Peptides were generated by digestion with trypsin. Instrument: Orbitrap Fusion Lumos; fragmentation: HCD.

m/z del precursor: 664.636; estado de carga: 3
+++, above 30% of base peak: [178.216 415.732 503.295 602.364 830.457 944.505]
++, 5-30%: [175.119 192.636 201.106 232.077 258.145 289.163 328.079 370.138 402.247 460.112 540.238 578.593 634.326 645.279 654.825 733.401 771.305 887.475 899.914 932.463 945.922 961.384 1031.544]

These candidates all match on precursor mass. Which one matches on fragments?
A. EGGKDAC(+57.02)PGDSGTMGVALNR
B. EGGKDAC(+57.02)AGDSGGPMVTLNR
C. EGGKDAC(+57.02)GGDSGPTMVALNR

Candidate B: EGGKDAC(+57.02)AGDSGGPMVTLNR. Counting the matched b and y ions gives 3 for A, 12 for B and 3 for C.

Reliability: high
Ion assignments:
| m/z | ion |
|---|---|
| 175.119 | y_1 |
| 289.163 | y_2 |
| 402.247 | y_3 |
| 503.295 | y_4 |
| 602.364 | y_5 |
| 733.401 | y_6 |
| 830.457 | y_7 |
| 415.732 | y_7^2 |
| 887.475 | y_8 |
| 944.505 | y_9 |
| 1031.544 | y_10 |
| 961.384 | b_10 |
| 540.238 | b_6-H2O |
| 771.305 | b_8-H2O |
| 232.077 | internal-AC(+57.02) |